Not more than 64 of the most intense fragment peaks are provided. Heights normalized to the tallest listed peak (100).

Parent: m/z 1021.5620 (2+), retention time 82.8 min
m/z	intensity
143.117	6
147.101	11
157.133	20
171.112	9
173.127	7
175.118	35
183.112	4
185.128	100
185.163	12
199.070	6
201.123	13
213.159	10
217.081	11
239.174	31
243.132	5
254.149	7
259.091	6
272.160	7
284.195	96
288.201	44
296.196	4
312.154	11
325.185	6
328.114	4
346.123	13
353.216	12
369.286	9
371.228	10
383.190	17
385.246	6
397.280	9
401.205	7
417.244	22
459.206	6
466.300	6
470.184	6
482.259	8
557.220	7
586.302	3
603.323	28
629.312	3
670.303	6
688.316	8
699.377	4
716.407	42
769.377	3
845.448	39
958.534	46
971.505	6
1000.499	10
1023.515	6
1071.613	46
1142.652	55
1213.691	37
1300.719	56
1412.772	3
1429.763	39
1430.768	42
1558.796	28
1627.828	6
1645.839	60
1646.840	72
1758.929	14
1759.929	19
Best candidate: LAVLSEESAALLELWELR - near certain, 99%
Modified residues: none; Molecular formula: C93H152N22O29; Precursor mass error: -0.1 ppm; Bond coverage: 16 of 17; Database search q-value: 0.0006; Order taken from the database: L1-A2
Marked peaks: 175.118 y1; 288.201 y2; 417.244 y3; 603.323 y4; 716.407 y5; 845.448 y6; 958.534 y7; 1071.613 y8; 1142.652 y9; 1213.691 y10; 1300.719 y11; 1429.763 y12; 1558.796 y13; 1645.839 y14; 1758.929 y15; 185.128 b2; 284.195 b3; 397.280 b4; 971.505 b10; 586.302 y4-NH3; 699.377 y5-NH3; 1627.828 y14-H2O; 466.300 b5-H2O; 157.133 a2; 369.286 a4; 143.117 AV-CO internal; 171.112 AV internal; 173.127 LS-CO internal; 183.112 LS-H2O internal; 185.163 VL-CO internal; 199.070 SE-H2O internal; 201.123 LS internal; 213.159 VL internal; 217.081 SE internal; 243.132 LE internal; 259.091 EE internal; 328.114 SEE-H2O internal; 346.123 SEE internal; 371.228 AVLS internal; 459.206 LSEE internal; 1430.768 y12 M+1; 1646.840 y14 M+1; 1759.929 y15 M+1

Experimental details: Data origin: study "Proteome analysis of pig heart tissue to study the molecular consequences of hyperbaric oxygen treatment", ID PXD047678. Biological source: Sus scrofa domesticus. Digestion of the proteins employed trypsin. Instrument: Q Exactive, HCD.